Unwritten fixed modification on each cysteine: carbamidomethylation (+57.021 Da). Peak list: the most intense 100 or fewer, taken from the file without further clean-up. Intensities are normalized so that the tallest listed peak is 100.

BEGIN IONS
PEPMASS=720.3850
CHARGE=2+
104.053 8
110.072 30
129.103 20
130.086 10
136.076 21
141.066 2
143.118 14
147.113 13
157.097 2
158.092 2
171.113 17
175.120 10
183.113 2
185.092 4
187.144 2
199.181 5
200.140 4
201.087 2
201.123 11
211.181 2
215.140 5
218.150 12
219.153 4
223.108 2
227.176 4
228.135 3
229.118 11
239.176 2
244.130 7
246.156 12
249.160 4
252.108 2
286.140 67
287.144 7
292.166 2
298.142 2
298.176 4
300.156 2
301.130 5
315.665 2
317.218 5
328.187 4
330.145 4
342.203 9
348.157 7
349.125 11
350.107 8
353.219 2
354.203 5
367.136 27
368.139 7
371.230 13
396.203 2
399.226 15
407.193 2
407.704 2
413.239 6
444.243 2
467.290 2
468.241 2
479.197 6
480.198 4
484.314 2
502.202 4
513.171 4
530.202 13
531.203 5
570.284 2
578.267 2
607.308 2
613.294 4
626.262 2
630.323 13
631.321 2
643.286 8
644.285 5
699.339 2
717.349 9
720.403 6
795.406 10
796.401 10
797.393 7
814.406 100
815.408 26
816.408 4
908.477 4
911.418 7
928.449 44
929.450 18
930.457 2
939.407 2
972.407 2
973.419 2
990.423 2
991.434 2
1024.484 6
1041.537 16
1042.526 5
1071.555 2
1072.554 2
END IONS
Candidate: AVDLLNPSPASEAR - 90%
Modified residues: none
Calculated mass: 1438.7416 Da
Precursor mass error: +9.6 ppm
Share of listed intensity explained: 56%
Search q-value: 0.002
Protein: Small ribosomal subunit protein eS27 (crp-6, Q7RVN2)
Organism: Neurospora crassa
Neutral mass: 1438.755 Da
Residues the ladder does not order: A1-V2, P9-E12
Assignments: 175.120 y1; 246.156 y2; 630.323 y6; 717.349 y7; 814.406 y8; 407.704 y8++; 928.449 y9; 1041.537 y10; 171.113 b2; 286.140 b3; 399.226 b4; 158.092 y1-NH3; 613.294 y6-NH3; 699.339 y7-H2O; 797.393 y8-NH3; 911.418 y9-NH3; 143.118 a2; 371.230 a4; 157.097 PS-CO internal; 185.092 PS internal; 199.181 LL-CO internal; 200.140 LN-CO internal; 201.087 EA internal; 201.123 DL-CO internal; 227.176 LL internal; 228.135 LN internal; 229.118 DL internal; 328.187 VDL internal; 342.203 DLL internal; 287.144 b3 13C; 631.321 y6 13C; 815.408 y8 13C; 816.408 y8 13C2; 929.450 y9 13C; 930.457 y9 13C2

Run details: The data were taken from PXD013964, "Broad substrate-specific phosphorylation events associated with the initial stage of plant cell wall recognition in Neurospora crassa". The sample was taken from Neurospora crassa. Conditions of this sample: strain: FGSC 2489; genotype: wild type; medium: Vogel's salts, pre-grown on 2% sucrose; treatment: D-galacturonic acid + L-rhamnose; dose: 1 mM each; time: 2 minute. The proteins underwent trypsin digestion. The instrument was Q Exactive.